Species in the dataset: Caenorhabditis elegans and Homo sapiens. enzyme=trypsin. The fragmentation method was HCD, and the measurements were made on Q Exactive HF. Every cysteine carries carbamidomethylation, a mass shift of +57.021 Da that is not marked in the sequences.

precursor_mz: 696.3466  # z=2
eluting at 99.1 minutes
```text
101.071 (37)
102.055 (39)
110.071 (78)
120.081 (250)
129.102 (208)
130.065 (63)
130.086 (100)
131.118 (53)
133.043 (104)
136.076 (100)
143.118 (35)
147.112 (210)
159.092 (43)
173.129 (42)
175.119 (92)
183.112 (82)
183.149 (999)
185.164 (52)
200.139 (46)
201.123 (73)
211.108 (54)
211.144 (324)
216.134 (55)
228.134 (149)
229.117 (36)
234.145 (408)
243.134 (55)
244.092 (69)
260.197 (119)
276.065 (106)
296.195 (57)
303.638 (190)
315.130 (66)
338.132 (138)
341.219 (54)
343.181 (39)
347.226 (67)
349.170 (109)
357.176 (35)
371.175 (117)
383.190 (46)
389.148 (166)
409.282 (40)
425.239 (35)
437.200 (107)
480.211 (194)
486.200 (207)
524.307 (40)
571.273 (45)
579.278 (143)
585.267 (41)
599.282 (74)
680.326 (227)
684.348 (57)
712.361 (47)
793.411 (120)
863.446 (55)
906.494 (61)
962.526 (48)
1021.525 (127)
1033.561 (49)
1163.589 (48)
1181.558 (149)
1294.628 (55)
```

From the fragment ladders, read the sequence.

A neutral mass of 1390.679 Da follows from the precursor at m/z 696.3466 with charge 2+.

The y series is read from the C-terminus and starts from water plus a proton (19.018):
y1 147.112: +128.094 = K
y2 234.145: +87.033 = S
y3 349.170: +115.025 = D
y4 480.211: +131.041 = M
y5 579.278: +99.067 = V
y6 680.326: +101.048 = T
y7 793.411: +113.085 = L/I
y8 906.494: +113.083 = L/I
y9 1021.525: +115.031 = D
y10 1181.558: +160.033 = C(+57.02)
y11 1294.628: +113.070 = L/I
Intact peptide (MH+) less the final y ion: 97.06 = P

b series, reading in from the N-terminus, initial value a proton (1.007):
b2 211.144: +210.137 = a gap (could be L/I + P, in either order)
b3 371.175: +160.031 = C(+57.02)
b4 486.200: +115.025 = D
b5 599.282: +113.082 = L/I
b6 712.361: +113.079 = L/I

Match: PLCDLLTVMDSK, calculated mass 1390.684 Da. These steps cannot tell L from I.

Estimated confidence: 99%
Ions assigned: 129.102 y1-H2O; 130.086 y1-NH3; 133.043 immonium C(cam); 147.112 y1; 173.129 internal TV-CO; 183.112 internal TV-H2O; 183.149 a2; 201.123 internal TV; 211.144 b2; 216.134 y2-H2O; 229.117 internal DL; 234.145 y2; 276.065 internal CD; 343.181 a3; 349.170 y3; 371.175 b3; 389.148 internal LCD; 480.211 y4; 486.200 b4; 579.278 y5; 599.282 b5; 680.326 y6; 712.361 b6; 793.411 y7; 906.494 y8; 1021.525 y9; 1181.558 y10; 1294.628 y11